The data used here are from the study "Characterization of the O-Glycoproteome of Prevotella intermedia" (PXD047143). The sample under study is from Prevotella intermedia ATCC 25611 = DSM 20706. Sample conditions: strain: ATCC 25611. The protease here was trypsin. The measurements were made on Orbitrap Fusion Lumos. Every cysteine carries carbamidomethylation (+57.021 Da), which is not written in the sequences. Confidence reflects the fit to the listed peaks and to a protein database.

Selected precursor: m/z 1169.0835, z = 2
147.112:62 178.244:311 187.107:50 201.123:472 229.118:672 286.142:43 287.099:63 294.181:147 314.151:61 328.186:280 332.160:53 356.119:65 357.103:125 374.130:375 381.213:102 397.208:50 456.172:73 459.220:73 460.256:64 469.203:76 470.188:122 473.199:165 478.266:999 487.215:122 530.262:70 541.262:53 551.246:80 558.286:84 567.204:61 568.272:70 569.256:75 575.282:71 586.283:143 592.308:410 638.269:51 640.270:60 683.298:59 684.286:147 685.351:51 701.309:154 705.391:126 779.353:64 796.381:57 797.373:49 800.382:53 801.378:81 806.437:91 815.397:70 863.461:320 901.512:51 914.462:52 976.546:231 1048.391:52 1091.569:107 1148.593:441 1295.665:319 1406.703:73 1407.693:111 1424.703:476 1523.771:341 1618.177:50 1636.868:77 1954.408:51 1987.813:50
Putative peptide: DIVSNGDIVEFGDLGTLNPSFK (confident)
Modified residues: none
Formula: C104H161N25O36
Monoisotopic mass: 2336.1536 Da
Intensity explained: 77%
Bond coverage: 18 of 21
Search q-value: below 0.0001
Observed mass: 2336.152 Da
Peak annotations: 147.11 = y1, 187.11 = int. VS, 201.12 = a2, 229.12 = b2, 286.14 = int. GDI, 287.10 = int. NGD, 294.18 = y2, 314.15 = int. PSF-H2O, 328.19 = b3, 332.16 = int. PSF, 374.13 = int. SNGD, 381.21 = y3, 397.21 = b4-H2O, 460.26 = y4-H2O, 478.27 = y4, 558.29 = a6, 568.27 = b6-H2O, 569.26 = b6-NH3, 575.28 = y5-NH3, 586.28 = b6, 592.31 = y5, 683.30 = b7-H2O, 684.29 = b7-NH3, 701.31 = b7, 705.39 = y6, 796.38 = b8-H2O, 797.37 = b8-NH3, 806.44 = y7, 863.46 = y8, 976.55 = y9, 1091.57 = y10, 1148.59 = y11, 1295.67 = y12, 1406.70 = y13-H2O, 1424.70 = y13, 1523.77 = y14, 1636.87 = y15